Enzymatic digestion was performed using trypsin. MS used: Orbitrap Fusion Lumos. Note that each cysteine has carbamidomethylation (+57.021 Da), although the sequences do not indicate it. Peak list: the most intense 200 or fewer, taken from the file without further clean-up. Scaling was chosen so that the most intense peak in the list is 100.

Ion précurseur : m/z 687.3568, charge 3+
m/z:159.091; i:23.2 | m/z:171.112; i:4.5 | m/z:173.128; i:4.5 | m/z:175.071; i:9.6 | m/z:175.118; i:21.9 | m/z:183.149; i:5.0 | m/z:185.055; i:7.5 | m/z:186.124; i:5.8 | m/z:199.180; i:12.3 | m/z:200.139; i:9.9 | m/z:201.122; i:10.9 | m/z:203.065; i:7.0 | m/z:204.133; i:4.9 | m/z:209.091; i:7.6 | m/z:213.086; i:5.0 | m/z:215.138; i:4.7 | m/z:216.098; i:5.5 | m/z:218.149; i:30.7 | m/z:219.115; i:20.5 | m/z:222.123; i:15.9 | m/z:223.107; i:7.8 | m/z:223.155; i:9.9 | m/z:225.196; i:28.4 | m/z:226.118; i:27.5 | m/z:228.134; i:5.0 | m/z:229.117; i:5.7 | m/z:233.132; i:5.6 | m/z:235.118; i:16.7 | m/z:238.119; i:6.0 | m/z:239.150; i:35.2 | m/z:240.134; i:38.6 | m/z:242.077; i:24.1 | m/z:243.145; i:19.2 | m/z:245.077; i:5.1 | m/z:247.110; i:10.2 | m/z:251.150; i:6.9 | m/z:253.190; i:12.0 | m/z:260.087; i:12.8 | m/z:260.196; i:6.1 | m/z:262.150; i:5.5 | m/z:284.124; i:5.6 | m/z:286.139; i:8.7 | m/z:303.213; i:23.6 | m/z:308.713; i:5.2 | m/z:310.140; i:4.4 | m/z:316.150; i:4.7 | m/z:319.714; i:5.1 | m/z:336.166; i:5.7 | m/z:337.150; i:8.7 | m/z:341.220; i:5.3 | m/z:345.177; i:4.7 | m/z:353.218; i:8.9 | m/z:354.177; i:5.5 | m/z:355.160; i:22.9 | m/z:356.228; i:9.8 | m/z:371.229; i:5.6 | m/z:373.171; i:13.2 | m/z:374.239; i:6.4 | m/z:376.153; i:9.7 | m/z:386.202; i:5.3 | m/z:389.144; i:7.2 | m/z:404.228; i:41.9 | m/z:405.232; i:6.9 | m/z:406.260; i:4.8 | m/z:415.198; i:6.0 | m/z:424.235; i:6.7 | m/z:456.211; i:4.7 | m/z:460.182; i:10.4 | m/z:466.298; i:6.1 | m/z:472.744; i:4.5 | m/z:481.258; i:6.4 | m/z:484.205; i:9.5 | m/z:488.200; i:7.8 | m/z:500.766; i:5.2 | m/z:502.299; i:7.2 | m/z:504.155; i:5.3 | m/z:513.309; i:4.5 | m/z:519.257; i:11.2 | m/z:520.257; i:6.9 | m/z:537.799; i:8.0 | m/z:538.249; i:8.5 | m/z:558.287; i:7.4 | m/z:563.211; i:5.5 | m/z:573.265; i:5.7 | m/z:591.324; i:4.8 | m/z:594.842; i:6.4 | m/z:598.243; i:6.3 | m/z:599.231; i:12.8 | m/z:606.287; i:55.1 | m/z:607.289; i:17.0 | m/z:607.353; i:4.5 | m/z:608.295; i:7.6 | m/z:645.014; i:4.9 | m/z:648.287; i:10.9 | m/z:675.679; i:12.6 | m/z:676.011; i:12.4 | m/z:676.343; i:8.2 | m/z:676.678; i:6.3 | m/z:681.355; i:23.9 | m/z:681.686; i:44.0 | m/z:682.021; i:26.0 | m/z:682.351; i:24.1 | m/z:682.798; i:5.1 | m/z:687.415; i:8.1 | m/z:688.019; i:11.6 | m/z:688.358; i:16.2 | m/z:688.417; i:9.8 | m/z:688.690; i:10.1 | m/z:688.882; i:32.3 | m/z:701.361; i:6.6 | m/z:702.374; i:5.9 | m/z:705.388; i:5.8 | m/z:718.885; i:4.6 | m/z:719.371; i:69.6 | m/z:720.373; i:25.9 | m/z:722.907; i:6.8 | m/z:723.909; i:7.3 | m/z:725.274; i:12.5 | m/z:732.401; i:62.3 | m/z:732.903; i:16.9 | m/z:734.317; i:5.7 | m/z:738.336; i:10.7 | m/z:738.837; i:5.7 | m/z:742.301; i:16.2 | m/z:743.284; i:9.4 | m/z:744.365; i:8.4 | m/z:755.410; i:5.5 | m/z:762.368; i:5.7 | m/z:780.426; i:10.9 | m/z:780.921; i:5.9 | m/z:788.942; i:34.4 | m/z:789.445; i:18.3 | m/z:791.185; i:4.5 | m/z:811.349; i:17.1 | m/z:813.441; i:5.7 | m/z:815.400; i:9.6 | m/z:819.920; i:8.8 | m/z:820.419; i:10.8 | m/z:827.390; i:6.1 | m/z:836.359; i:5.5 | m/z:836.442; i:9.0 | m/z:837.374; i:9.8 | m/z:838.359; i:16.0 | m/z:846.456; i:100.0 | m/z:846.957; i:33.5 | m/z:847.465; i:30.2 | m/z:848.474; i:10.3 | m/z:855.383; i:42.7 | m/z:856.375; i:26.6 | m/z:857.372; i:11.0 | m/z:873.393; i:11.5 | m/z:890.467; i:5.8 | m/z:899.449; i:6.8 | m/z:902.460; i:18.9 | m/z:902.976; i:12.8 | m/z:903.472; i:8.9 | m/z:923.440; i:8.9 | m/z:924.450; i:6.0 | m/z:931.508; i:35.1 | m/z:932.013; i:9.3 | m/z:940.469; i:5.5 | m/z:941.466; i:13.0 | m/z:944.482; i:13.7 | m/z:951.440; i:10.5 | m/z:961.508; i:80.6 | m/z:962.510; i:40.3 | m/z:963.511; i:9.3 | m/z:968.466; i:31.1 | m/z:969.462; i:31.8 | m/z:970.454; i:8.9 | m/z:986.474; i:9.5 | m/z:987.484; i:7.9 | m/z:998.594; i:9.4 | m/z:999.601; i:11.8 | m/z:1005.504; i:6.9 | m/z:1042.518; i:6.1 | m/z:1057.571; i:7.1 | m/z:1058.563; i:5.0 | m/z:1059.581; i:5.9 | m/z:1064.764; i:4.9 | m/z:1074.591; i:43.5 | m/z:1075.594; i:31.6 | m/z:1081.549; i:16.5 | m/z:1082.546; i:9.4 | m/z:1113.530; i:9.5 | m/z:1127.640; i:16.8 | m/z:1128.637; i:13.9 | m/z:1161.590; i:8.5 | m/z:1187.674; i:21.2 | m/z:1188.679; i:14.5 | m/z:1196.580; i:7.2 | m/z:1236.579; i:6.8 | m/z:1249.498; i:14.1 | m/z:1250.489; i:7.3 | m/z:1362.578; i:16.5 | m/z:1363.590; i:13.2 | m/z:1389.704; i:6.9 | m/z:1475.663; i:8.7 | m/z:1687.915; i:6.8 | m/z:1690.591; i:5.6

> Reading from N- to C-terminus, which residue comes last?
It is lysine (K).

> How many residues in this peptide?
18 residues in total.

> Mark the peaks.
159.09 -> immonium W | 175.07 -> internal-SD-CO | 185.06 -> internal-SD-H2O | 200.14 -> y2-H2O | 201.12 -> y2-NH3 | 203.07 -> internal-SD | 218.15 -> y2 | 228.13 -> internal-IN | 239.15 -> b2-H2O | 240.13 -> b2-NH3 | 242.08 -> internal-DGS-H2O | 243.15 -> internal-NK | 245.08 -> internal-DE | 260.09 -> internal-DGS | 316.15 -> internal-ISD | 341.22 -> internal-LIN | 354.18 -> b3-H2O | 355.16 -> b3-NH3 | 356.23 -> internal-INK | 371.23 -> internal-GSLL | 373.17 -> internal-KDE | 389.14 -> internal-SDW | 404.23 -> y3 | 405.23 -> y3 13C | 424.24 -> y7^2+ | 460.18 -> internal-SDWA | 472.74 -> y8-NH3^2+ | 481.26 -> y8^2+ | 484.21 -> b4-NH3 | 488.20 -> internal-KDED | 519.26 -> y4 | 520.26 -> y4 13C | 537.80 -> y9^2+ | 598.24 -> b5-H2O | 599.23 -> b5-NH3 | 606.29 -> y5 | 607.29 -> y5 13C | 608.30 -> y5 13C2 | 681.36 -> precursor-H2O^3+ | 681.69 -> precursor-NH3^3+ | 682.02 -> precursor-NH3^3+ 13C | 682.35 -> precursor-NH3^3+ 13C2 | 701.36 -> y6-H2O | 718.89 -> b13-H2O^2+ | 719.37 -> y6 | 720.37 -> y6 13C | 722.91 -> y13^2+ | 742.30 -> b7-H2O | 743.28 -> b7-NH3 | 780.43 -> y14^2+ | 780.92 -> y14^2+ 13C | 819.92 -> b15-H2O^2+ | 820.42 -> b15-H2O^2+ 13C | 855.38 -> b8-H2O | 873.39 -> b8 | 902.46 -> y16^2+ | 944.48 -> y8-NH3 | 961.51 -> y8 | 962.51 -> y8 13C | 963.51 -> y8 13C2 | 968.47 -> b9-H2O | 969.46 -> b9-H2O 13C | 986.47 -> b9 | 987.48 -> b9 13C | 1057.57 -> y9-NH3 | 1074.59 -> y9 | 1075.59 -> y9 13C | 1081.55 -> b10-H2O | 1082.55 -> b10-H2O 13C | 1187.67 -> y10 | 1188.68 -> y10 13C | 1196.58 -> b11-NH3

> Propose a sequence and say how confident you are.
{"QKDEDGSLLINKISDWAK": "very high, 99%"}

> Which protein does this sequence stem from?
6-phosphogluconate dehydrogenase, decarboxylating (Fjoh_4799, A5FAH3), residues 242 to 259.